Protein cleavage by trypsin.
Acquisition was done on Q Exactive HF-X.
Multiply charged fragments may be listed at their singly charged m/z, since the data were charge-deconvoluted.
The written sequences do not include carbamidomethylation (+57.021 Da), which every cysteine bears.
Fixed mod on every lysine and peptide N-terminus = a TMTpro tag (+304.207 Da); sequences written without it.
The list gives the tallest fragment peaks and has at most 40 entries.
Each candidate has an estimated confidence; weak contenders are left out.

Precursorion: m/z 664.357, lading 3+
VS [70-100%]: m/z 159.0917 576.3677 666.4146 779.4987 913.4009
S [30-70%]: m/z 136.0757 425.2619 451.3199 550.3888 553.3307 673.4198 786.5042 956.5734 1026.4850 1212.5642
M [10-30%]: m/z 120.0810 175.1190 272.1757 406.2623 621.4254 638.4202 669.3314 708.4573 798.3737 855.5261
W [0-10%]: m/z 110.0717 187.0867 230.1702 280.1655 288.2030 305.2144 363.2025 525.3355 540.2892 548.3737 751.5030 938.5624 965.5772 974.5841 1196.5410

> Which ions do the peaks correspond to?
175.1190 (y1) | 288.2030 (y2) | 425.2619 (y3) | 540.2892 (y4) | 669.3314 (y5) | 798.3737 (y6) | 913.4009 (y7) | 1026.4850 (y8) | 1212.5642 (y9) | 406.2623 (b1) | 553.3307 (b2) | 666.4146 (b3) | 779.4987 (b4) | 965.5772 (b5) | 525.3355 (a2) | 638.4202 (a3) | 751.5030 (a4) | 110.0717 (imm. H) | 120.0810 (imm. F) | 159.0917 (imm. W) | 305.2144 (whole tag)

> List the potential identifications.
TFLIWIN(deam)EEDHIR
Match probability: 0.99
Runners-up: n/a